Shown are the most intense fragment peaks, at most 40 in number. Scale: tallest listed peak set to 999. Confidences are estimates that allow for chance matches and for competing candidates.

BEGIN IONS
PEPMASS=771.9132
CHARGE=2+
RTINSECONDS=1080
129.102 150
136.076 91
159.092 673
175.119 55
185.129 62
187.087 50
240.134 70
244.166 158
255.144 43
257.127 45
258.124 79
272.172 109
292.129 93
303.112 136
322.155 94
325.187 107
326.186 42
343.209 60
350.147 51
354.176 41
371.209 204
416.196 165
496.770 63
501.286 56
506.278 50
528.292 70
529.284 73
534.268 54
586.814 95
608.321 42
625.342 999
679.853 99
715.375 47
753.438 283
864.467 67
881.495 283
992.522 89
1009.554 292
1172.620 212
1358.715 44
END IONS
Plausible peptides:
* LAWYQQKPGQAPR (prob. 99%)
PTMs: none
Formula: C71H107N21O18
Precursor mass error: +1.0 ppm
Backbone bonds with an ion: 11 of 12
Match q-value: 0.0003
Observed mass: 1541.812 Da
Termini: one end was not made by the enzyme
Explained peaks: y1 (175.119) | y2 (272.172) | y3 (343.209) | y5 (528.292) | y6 (625.342) | y7 (753.438) | y8 (881.495) | y9 (1009.554) | y10 (1172.620) | y10++ (586.814) | y11++ (679.853) | y12++ (715.375) | b2 (185.129) | b3 (371.209) | b4 (534.268) | y2-NH3 (255.144) | y3-NH3 (326.186) | y6-NH3 (608.321) | y8-NH3 (864.467) | y9-NH3 (992.522) | y9-NH3++ (496.770) | a4 (506.278) | QQ internal (257.127) | AW internal (258.124) | YQ internal (292.129) | PGQA internal (354.176) | Y immonium (136.076) | W immonium (159.092)

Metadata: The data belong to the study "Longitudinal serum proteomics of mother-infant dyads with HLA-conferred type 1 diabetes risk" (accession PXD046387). In terms of species, the sample is from Homo sapiens. Sample conditions: material: cord blood serum; clinical group: HLA-conferred type 1 diabetes risk; time: birth. Peptides were generated by digestion with trypsin. The instrument in this experiment was Q Exactive HF; ions were fragmented by HCD.